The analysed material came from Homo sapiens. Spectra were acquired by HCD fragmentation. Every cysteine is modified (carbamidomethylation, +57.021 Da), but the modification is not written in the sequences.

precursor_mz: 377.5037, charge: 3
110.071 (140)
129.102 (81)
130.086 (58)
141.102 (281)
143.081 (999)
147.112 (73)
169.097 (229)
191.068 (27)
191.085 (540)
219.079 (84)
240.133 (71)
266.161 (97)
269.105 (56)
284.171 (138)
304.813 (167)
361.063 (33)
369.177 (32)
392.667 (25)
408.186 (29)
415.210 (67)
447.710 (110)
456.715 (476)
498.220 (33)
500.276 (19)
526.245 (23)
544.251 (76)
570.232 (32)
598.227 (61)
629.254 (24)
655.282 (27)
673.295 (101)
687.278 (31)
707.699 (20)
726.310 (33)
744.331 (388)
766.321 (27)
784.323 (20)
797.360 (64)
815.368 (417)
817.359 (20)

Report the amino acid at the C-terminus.
K (lysine).

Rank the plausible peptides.
SMPAAEEMHK
Est. probability: 99%
Other possibilities: nothing close

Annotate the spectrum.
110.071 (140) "imm. H"
129.102 (81) "y1-H2O"
130.086 (58) "y1-NH3"
141.102 (281) "PA-CO internal"
143.081 (999) "AA internal"
147.112 (73) "y1"
169.097 (229) "PA internal"
191.068 (27) "n/a"
191.085 (540) "a2"
219.079 (84) "b2"
240.133 (71) "PAA internal"
266.161 (97) "y2-H2O"
269.105 (56) "MH internal"
284.171 (138) "y2"
304.813 (167) "y8+++"
361.063 (33) "n/a"
369.177 (32) "PAAE internal"
392.667 (25) "n/a"
408.186 (29) "y7++"
415.210 (67) "y3"
447.710 (110) "y8-H2O++"
456.715 (476) "y8++"
498.220 (33) "PAAEE internal"
500.276 (19) "n/a"
526.245 (23) "y4-H2O"
544.251 (76) "y4"
570.232 (32) "n/a"
598.227 (61) "n/a"
629.254 (24) "PAAEEM internal"
655.282 (27) "y5-H2O"
673.295 (101) "y5"
687.278 (31) "n/a"
707.699 (20) "n/a"
726.310 (33) "n/a"
744.331 (388) "y6"
766.321 (27) "n/a"
784.323 (20) "n/a"
797.360 (64) "y7-H2O"
815.368 (417) "y7"
817.359 (20) "n/a"